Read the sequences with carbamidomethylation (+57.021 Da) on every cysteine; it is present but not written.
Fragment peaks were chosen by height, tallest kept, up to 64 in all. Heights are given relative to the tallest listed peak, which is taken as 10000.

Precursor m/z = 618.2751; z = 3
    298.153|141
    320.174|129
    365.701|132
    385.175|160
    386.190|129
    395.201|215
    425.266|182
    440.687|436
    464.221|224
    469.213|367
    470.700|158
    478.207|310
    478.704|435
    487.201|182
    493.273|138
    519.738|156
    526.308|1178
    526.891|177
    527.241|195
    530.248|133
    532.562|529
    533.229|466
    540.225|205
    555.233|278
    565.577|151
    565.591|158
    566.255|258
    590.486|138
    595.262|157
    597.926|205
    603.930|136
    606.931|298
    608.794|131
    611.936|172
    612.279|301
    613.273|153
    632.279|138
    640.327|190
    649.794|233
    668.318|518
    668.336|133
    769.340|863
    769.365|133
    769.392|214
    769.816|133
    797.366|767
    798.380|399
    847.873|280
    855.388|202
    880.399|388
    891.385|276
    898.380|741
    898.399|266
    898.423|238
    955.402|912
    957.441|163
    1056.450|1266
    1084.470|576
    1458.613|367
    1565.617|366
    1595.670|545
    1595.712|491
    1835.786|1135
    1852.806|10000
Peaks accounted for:
- prec, 1852.806
- y8, 1056.450
- y4, 526.308
- y7, 955.402
- y5, 769.340
- b7, 797.366
- y6, 898.380
- b10, 1084.470
- y12, 1595.670
- y12^3, 532.562
- b6, 668.318
- y6-H2O^2, 440.687
- b8-H2O, 880.399
- b9-H2O^2, 469.213
- y11, 1458.613
- b13, 1565.617
- y7^2, 478.207
- prec-H2O^3, 612.279
- y13^2, 847.873
- b5, 555.233
- y14^2, 891.385
- b8, 898.399
- y10^2, 649.794
- b4, 395.201
- int. HCLE, 540.225
- a5, 527.241
- a6, 640.327
- y3, 425.266
- y5^2, 385.175
- a7, 769.365
Match: ASVHCLETGEY[Phospho]THIR
Probability correct: 99%
Alternatives: nothing close
Mods: phosphorylation on Y11
Precursor mass error: +3.2 ppm
Share of listed intensity explained: 75%
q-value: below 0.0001
Source protein: THO complex subunit 2 (THOC2, Q8NI27)
Protein positions: 1107-1121
Species: Homo sapiens
Measured neutral mass: 1851.803 Da
Order taken from the database: I14-R15

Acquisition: Origin (species): Homo sapiens. Experimental condition: strain: HEK293T; material: cell lysate; extract: TiO2 phosphopeptide enrichment. Proteolysis was carried out with trypsin.